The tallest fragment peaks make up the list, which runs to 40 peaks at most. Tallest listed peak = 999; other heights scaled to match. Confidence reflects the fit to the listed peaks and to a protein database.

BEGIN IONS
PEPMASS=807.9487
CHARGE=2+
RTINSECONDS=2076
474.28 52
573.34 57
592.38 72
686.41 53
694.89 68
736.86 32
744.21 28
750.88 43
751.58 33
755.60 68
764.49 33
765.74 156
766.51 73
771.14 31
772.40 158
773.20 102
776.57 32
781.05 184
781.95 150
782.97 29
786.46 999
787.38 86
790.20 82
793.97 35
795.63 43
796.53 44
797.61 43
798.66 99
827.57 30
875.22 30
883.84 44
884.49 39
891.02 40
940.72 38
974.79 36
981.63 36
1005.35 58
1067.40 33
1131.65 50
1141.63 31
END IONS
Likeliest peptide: IISGLC[Carbamidomethyl]DGLLVVEAR (90%)
Mods: carbamidomethylation on C6
Precursor error: +1.1 ppm
Explained intensity: 10%
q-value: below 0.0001
Order taken from the database: S3-L5, C6-L9, V12-R15
Peak labels: y4 (474.28) | y5 (573.34) | y6 (686.41) | y13++ (694.89) | y14++ (751.58) | y10 (1131.65) | b11 (1141.63)

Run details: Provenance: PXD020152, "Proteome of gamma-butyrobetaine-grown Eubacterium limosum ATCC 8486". The sample under study is from Eubacterium limosum. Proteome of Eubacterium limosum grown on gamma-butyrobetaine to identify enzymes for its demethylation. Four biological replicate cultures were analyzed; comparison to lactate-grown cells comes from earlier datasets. Sample conditions: strain: ATCC 8486; genome: CP019962.1; material: cells; treatment: gamma-butyrobetaine as growth substrate; dose: 50 mM; medium: defined anaerobic low salt medium. The protease here was trypsin. Instrument for these spectra: Orbitrap Fusion. Fragment masses are of low resolution, good to about 0.5 m/z.